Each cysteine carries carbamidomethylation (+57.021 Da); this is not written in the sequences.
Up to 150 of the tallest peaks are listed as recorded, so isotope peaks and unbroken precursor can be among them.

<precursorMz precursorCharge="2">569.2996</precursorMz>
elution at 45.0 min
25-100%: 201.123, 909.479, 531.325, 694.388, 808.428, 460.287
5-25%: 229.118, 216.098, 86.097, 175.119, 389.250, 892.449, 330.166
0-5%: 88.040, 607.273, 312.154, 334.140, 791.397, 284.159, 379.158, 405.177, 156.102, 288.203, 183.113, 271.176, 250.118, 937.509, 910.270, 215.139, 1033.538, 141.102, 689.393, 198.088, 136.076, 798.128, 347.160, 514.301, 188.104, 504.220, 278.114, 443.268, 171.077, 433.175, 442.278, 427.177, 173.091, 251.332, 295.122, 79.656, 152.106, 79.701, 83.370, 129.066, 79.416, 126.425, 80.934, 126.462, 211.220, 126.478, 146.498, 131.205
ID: DITNYAATIR
Conf.: 0.99
Error: +1.8 ppm
Bonds covered: 8 of 9
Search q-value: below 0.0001
Neutral mass: 1136.585 Da
Interpreted peaks: 201.123 = a2 | 909.479 = y8 | 531.325 = y5 | 694.388 = y6 | 808.428 = y7 | 460.287 = y4 | 229.118 = b2 | 216.098 = internal TN | 86.097 = immonium L/I | 175.119 = y1 | 389.250 = y3 | 892.449 = y8-NH3 | 330.166 = b3 | 88.040 = a1 | 607.273 = b5 | 312.154 = b3-H2O | 379.158 = internal TNY | 288.203 = y2 | 271.176 = y2-NH3 | 250.118 = internal NY-CO | 215.139 = internal IT | 198.088 = internal TN-H2O | 136.076 = immonium Y | 514.301 = y5-NH3 | 188.104 = internal TN-CO | 278.114 = internal NY | 442.278 = y4-H2O | 173.091 = internal AT

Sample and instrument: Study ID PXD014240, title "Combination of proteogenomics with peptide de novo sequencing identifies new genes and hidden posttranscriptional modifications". The biological material was derived from Sordaria macrospora. Experimental condition: strain: R19027 (wild type); genotype: wild type; genome: PRJNA391581; material: mycelium; time: 7 days; medium: BMM liquid medium; method: trypsin digestion, pH 8. Enzyme: trypsin.